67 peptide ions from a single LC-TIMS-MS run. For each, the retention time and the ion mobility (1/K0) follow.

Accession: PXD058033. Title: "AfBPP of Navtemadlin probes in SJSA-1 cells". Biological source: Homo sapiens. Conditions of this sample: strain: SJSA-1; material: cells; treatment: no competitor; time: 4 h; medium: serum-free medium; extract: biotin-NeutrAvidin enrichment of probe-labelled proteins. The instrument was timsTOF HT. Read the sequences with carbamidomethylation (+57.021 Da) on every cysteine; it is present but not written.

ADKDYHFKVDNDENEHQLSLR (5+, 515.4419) RT 7.8 min; 1/K0 = 0.893
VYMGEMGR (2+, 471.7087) RT 6.8 min; 1/K0 = 0.865
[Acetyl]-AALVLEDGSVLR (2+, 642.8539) RT 19.3 min; 1/K0 = 1.007
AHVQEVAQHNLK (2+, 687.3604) RT 3.9 min; 1/K0 = 1.015
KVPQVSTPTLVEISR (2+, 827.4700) RT 10.7 min; 1/K0 = 1.121
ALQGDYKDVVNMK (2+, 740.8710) RT 8.2 min; 1/K0 = 1.130
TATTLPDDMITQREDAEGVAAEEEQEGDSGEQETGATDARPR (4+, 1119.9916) RT 11.3 min; 1/K0 = 1.054
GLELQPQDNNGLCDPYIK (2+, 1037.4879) RT 13.7 min; 1/K0 = 1.228
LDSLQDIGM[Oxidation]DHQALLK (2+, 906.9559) RT 11.8 min; 1/K0 = 1.220
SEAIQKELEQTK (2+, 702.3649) RT 6.7 min; 1/K0 = 1.018
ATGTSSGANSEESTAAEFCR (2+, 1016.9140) RT 6.9 min; 1/K0 = 1.141
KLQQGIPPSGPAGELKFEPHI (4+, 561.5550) RT 13.4 min; 1/K0 = 0.938
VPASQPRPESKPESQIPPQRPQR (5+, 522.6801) RT 4.5 min; 1/K0 = 0.901
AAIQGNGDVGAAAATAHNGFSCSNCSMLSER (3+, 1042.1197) RT 11.1 min; 1/K0 = 1.053
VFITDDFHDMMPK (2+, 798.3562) RT 15.9 min; 1/K0 = 1.117
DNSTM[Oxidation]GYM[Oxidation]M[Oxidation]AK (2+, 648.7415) RT 2.9 min; 1/K0 = 0.931
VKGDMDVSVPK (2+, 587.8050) RT 6.6 min; 1/K0 = 0.931
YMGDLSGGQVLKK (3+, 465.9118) RT 8.0 min; 1/K0 = 0.887
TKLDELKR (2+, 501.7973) RT 4.2 min; 1/K0 = 0.914
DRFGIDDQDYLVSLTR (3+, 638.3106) RT 16.2 min; 1/K0 = 0.918
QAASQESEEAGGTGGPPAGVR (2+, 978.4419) RT 4.8 min; 1/K0 = 1.126
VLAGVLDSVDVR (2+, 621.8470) RT 14.5 min; 1/K0 = 0.980
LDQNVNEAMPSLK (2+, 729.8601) RT 9.4 min; 1/K0 = 1.031
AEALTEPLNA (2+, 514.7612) RT 9.9 min; 1/K0 = 0.875
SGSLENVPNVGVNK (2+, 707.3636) RT 8.2 min; 1/K0 = 1.029
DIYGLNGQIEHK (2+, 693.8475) RT 8.2 min; 1/K0 = 1.052
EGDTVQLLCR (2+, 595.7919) RT 9.0 min; 1/K0 = 0.921
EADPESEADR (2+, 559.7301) RT 3.0 min; 1/K0 = 0.868
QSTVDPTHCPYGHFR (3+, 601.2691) RT 6.9 min; 1/K0 = 0.913
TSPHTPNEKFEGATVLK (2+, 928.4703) RT 7.5 min; 1/K0 = 1.153
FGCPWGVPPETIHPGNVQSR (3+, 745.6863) RT 12.9 min; 1/K0 = 0.937
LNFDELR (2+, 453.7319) RT 9.8 min; 1/K0 = 0.878
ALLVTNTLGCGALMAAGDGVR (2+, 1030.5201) RT 17.5 min; 1/K0 = 1.235
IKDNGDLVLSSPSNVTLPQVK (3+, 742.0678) RT 13.9 min; 1/K0 = 0.990
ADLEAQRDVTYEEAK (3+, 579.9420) RT 6.5 min; 1/K0 = 0.883
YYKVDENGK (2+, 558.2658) RT 3.5 min; 1/K0 = 0.906
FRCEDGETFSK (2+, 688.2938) RT 5.1 min; 1/K0 = 0.996
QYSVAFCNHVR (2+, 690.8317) RT 7.6 min; 1/K0 = 1.020
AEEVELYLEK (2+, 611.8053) RT 11.4 min; 1/K0 = 0.960
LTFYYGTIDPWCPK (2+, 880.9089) RT 18.5 min; 1/K0 = 1.131
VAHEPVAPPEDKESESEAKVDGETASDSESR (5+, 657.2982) RT 5.6 min; 1/K0 = 0.966
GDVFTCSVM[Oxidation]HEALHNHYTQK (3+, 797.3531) RT 7.9 min; 1/K0 = 1.040
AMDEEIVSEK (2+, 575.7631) RT 7.1 min; 1/K0 = 0.937
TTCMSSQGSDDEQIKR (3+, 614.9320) RT 3.9 min; 1/K0 = 0.869
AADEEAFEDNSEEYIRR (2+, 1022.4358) RT 9.0 min; 1/K0 = 1.260
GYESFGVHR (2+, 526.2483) RT 6.2 min; 1/K0 = 0.909
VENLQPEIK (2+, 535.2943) RT 7.4 min; 1/K0 = 0.888
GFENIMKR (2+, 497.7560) RT 7.9 min; 1/K0 = 0.886
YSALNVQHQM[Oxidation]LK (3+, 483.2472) RT 6.9 min; 1/K0 = 0.857
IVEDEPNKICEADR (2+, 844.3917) RT 5.7 min; 1/K0 = 1.117
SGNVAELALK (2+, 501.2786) RT 8.3 min; 1/K0 = 0.867
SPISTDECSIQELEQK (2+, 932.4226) RT 11.3 min; 1/K0 = 1.146
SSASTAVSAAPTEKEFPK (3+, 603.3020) RT 7.3 min; 1/K0 = 0.979
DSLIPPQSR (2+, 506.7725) RT 7.2 min; 1/K0 = 0.864
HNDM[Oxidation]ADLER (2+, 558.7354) RT 2.9 min; 1/K0 = 0.882
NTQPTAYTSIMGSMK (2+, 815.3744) RT 11.9 min; 1/K0 = 1.101
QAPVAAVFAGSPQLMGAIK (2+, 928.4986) RT 18.1 min; 1/K0 = 1.176
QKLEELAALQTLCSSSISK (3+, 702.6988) RT 15.1 min; 1/K0 = 0.919
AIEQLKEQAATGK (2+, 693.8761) RT 5.1 min; 1/K0 = 1.008
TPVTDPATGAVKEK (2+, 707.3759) RT 5.0 min; 1/K0 = 1.014
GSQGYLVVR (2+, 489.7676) RT 7.9 min; 1/K0 = 0.898
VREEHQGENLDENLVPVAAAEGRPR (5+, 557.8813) RT 9.2 min; 1/K0 = 0.939
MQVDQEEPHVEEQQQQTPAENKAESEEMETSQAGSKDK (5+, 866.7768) RT 7.0 min; 1/K0 = 1.078
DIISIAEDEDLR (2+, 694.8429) RT 15.2 min; 1/K0 = 1.040
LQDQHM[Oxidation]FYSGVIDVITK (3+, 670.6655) RT 15.8 min; 1/K0 = 0.889
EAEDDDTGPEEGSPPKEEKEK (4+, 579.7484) RT 3.1 min; 1/K0 = 0.877
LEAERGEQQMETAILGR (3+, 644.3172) RT 11.7 min; 1/K0 = 0.888